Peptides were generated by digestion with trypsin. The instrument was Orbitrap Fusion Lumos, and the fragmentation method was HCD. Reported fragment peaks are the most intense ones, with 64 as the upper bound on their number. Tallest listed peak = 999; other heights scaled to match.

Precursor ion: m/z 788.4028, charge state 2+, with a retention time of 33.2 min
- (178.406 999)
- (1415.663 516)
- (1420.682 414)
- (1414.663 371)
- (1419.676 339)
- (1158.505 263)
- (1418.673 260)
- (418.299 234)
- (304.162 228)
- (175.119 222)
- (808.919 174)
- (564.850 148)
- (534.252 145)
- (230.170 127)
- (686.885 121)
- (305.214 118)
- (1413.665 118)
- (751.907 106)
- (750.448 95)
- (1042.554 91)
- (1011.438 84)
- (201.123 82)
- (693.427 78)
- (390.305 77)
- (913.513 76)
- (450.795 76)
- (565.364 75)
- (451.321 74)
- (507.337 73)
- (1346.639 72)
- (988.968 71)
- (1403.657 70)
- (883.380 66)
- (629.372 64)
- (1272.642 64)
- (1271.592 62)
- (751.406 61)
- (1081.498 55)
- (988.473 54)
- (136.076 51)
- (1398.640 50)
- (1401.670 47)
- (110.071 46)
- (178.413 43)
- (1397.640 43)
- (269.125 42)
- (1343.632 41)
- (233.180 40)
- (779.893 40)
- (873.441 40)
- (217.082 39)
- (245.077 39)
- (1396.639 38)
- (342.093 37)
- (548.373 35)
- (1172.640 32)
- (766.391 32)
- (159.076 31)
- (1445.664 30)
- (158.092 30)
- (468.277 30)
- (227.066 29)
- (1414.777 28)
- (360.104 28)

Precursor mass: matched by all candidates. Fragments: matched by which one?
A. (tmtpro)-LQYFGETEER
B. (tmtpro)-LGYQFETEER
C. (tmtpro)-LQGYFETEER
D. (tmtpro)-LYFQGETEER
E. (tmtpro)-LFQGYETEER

Option E: (tmtpro)-LFQGYETEER. Counting the matched b and y ions gives 9 for A, 9 for B, 9 for C, 9 for D and 13 for E.

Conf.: 99%
Peak assignments: 136.076 imm(Y); 158.092 y1-NH3; 175.119 y1; 304.162 y2; 305.214 intact tag; 390.305 a1; 418.299 b1; 534.252 y4; 565.364 b2; 693.427 b3; 750.448 b4; 779.893 p-NH3++; 883.380 y7; 913.513 b5; 1011.438 y8; 1042.554 b6; 1158.505 y9; 1272.642 b8